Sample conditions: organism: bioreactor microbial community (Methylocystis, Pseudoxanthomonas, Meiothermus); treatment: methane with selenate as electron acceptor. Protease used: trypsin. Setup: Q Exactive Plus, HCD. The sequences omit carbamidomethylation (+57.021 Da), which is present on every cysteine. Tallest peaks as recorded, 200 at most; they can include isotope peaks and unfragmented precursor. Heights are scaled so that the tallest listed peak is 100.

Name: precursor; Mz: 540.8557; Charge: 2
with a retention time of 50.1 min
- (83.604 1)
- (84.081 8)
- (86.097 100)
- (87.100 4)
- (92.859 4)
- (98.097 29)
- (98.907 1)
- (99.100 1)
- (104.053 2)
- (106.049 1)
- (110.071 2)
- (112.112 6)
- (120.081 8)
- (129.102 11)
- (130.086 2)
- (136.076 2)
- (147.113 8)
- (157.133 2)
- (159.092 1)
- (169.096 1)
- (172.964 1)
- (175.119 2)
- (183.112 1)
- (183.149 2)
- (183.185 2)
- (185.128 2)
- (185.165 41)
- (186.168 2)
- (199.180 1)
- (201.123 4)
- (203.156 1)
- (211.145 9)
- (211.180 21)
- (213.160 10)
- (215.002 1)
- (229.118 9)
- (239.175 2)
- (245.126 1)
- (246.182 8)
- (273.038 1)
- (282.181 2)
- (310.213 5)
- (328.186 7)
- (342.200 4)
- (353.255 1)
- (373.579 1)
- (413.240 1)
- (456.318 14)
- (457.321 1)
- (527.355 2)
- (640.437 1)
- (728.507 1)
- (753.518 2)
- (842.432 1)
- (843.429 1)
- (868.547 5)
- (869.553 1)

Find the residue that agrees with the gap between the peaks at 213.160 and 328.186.
gap=115.026; residue=aspartate (D); residue mass=115.027

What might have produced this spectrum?
* VIDLLAPLVK | 99%

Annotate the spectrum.
K-NH3 immonium (84.081), L/I immonium (86.097), L/I immonium 13C (87.100), y1-H2O (129.102), y1-NH3 (130.086), y1 (147.113), LA-CO internal (157.133), AP internal (169.096), PL-CO internal (183.149), LA internal (185.128), a2 (185.165), a2 13C (186.168), ID-CO internal (201.123), PL internal (211.145), b2 (213.160), ID internal (229.118), y2 (246.182), LAP internal (282.181), PLV internal (310.213), b3 (328.186), IDL internal (342.200), DLLA internal (413.240), y4 (456.318), y4 13C (457.321), y5 (527.355), y6 (640.437), y7 (753.518), y8 (868.547), y8 13C (869.553)

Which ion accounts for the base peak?
The signal at m/z 86.097 is annotated L/I immonium: the immonium ion of leucine or isoleucine.

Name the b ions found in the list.
b2 and b3.

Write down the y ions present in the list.
y1, y2, y4, y5, y6, y7 and y8.

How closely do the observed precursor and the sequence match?
A theoretical m/z of 540.8550 puts the error at +1.3 ppm.